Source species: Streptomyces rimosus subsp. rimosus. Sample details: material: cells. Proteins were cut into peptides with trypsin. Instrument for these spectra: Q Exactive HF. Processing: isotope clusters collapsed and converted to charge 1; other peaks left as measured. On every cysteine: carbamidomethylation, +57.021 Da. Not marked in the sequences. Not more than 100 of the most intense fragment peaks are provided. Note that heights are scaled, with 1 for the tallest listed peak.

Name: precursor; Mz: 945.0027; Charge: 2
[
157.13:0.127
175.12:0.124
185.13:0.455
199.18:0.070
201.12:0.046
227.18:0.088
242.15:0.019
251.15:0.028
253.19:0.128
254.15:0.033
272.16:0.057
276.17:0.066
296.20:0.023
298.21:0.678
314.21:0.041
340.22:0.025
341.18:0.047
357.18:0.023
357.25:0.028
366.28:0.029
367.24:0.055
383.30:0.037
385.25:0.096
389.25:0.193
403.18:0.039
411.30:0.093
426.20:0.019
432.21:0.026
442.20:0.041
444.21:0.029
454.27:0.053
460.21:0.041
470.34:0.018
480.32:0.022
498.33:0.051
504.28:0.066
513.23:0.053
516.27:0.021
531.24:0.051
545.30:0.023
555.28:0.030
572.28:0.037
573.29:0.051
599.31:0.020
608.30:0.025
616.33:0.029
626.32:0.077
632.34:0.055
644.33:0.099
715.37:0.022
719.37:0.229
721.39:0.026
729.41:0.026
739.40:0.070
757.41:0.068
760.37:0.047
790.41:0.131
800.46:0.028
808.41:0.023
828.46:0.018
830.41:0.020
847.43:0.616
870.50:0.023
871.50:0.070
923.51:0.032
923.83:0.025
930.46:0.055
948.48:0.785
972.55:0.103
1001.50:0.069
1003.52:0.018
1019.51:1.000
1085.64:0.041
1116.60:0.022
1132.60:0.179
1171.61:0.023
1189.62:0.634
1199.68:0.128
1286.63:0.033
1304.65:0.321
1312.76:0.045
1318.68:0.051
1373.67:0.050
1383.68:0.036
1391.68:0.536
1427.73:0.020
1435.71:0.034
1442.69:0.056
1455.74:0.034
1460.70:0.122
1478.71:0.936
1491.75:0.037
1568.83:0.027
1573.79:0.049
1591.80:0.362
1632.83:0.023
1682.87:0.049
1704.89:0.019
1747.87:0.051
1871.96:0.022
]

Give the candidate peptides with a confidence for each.
1) ALILSSDGLATGASQDLTR: 99%

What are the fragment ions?
  157.13 a2
  175.12 y1
  185.13 b2
  199.18 int. LI-CO
  201.12 int. LS
  227.18 int. LI
  242.15 int. GLA
  276.17 y2
  296.20 int. ILS-H2O
  298.21 b3
  314.21 int. ILS
  357.18 int. QDL
  383.30 a4
  389.25 y3
  403.18 int. LSSD
  411.30 b4
  444.21 int. SQDL
  470.34 a5
  480.32 b5-H2O
  498.33 b5
  504.28 y4
  632.34 y5
  719.37 y6
  729.41 a8
  739.40 b8-H2O
  757.41 b8
  790.41 y7
  847.43 y8
  870.50 b9
  930.46 y9-H2O
  948.48 y9
  1001.50 y10-H2O
  1019.51 y10
  1132.60 y11
  1171.61 y12-H2O
  1189.62 y12
  1286.63 y13-H2O
  1304.65 y13
  1373.67 y14-H2O
  1391.68 y14
  1460.70 y15-H2O
  1478.71 y15
  1573.79 y16-H2O
  1591.80 y16
  1704.89 y17

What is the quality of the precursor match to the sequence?
Calculated m/z: 945.0024; error: +0.4 ppm.

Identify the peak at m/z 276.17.
Peak m/z 276.17 -> y2: the last 2 residues (TR), charge 1+.

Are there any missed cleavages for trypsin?
No, none.

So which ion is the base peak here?
You are looking at y10 at m/z 1019.51, which corresponds to the last 10 residues (ATGASQDLTR), charge 1+.